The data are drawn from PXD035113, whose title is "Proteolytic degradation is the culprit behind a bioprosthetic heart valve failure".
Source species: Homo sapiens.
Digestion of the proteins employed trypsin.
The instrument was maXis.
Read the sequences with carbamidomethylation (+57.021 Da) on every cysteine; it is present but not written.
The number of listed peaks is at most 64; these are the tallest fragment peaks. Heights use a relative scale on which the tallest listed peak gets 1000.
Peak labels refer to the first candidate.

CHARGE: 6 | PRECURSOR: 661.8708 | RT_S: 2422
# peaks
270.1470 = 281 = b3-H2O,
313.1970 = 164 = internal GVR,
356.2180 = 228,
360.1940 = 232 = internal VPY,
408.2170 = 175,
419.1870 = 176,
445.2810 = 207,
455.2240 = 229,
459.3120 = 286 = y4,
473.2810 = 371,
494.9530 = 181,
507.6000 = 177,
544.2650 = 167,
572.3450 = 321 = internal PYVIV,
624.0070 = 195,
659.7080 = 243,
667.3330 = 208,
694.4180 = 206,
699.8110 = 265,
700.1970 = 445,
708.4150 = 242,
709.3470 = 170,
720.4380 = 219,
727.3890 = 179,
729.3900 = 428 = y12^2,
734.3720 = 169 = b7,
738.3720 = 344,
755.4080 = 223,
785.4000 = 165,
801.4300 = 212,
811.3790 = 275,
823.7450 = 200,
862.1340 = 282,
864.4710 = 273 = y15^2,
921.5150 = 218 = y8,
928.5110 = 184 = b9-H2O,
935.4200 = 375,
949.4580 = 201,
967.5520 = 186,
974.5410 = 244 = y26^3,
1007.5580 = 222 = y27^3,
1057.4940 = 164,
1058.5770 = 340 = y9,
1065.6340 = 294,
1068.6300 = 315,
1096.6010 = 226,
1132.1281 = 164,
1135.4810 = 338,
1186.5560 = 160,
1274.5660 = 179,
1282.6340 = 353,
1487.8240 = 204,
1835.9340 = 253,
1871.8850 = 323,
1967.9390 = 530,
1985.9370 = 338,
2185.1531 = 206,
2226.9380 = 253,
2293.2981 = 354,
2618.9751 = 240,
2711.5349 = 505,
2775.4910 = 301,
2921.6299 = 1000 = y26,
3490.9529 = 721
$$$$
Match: SSLSVPYVIVPLKTGLQEVEVKAAVYHHFISDGVRK
Conf.: about even, 60%
Could also be: something unlisted (about even, 40%)